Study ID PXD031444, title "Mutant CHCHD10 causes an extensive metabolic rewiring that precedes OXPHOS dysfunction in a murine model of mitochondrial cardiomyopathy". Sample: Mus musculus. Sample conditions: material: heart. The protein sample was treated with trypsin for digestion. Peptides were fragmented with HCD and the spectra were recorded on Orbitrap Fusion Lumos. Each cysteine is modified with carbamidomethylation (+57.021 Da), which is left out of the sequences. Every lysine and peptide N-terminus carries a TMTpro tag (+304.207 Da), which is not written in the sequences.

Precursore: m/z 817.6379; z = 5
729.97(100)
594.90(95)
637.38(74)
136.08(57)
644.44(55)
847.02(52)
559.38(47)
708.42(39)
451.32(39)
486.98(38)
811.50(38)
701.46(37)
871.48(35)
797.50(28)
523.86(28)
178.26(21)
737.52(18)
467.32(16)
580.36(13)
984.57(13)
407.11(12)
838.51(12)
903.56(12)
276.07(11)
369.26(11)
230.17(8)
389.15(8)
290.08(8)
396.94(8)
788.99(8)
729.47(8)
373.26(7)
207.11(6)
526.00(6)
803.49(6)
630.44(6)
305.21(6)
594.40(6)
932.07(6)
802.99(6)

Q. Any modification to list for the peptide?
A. None to report.

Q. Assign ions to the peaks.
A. 136.08 = imm Y, 276.07 = internal CD, 290.08 = internal CE, 305.21 = whole tag, 369.26 = b(1)++, 389.15 = internal CDI, 407.11 = internal MCD, 451.32 = y(1), 467.32 = b(3)++, 523.86 = b(4)++, 559.38 = b(5)++, 580.36 = y(2), 594.90 = b(6)++, 637.38 = y(3), 644.44 = b(7)++, 701.46 = b(8)++, 708.42 = y(4), 729.97 = b(9)++, 737.52 = b(1), 802.99 = b(10)-NH3++, 803.49 = b(10)-NH3++ isotope, 811.50 = b(10)++, 838.51 = b(11)-NH3++, 847.02 = b(11)++, 871.48 = y(5), 903.56 = b(12)++, 932.07 = b(13)++, 984.57 = y(6)

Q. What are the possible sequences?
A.
1. KPVIAAVNGYALGGGCELAMMCDIIYAGEK 0.99